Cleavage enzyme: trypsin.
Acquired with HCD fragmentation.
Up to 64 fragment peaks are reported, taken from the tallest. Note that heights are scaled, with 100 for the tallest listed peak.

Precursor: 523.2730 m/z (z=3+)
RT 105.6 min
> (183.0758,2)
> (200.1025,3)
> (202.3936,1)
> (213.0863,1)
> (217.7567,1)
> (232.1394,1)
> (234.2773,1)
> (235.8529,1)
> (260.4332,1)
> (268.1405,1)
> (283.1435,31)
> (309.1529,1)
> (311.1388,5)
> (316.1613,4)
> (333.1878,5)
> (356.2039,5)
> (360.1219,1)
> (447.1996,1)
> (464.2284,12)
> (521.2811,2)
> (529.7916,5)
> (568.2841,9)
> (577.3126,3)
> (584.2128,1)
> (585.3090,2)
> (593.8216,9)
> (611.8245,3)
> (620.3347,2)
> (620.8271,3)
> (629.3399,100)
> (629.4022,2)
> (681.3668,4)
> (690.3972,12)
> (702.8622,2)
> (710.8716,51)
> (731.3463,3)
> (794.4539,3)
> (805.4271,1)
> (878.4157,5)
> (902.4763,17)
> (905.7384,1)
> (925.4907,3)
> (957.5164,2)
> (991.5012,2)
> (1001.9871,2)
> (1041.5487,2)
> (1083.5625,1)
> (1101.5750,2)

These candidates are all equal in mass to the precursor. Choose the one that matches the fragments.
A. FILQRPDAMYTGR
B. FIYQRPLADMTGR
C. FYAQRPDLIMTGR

Option: C; peptide: FYAQRPDLIMTGR.

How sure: very high, 99%
Assigned peaks: AQ internal = 200.1025 | PD internal = 213.0863 | y2+ = 232.1394 | a2+ = 283.1435 | b2+ = 311.1388 | y3-NH3+ = 316.1613 | y3+ = 333.1878 | AQR internal = 356.2039 | y4-NH3+ = 447.1996 | y4+ = 464.2284 | y9-NH3++ = 521.2811 | y9++ = 529.7916 | y5+ = 577.3126 | y10-NH3++ = 585.3090 | y10++ = 593.8216 | y11-H2O++ = 620.3347 | y11-NH3++ = 620.8271 | y11++ = 629.3399 | y6+ = 690.3972 | y12++ = 710.8716 | y7+ = 805.4271 | b7+ = 878.4157 | y8+ = 902.4763 | b8+ = 991.5012 | y9-NH3+ = 1041.5487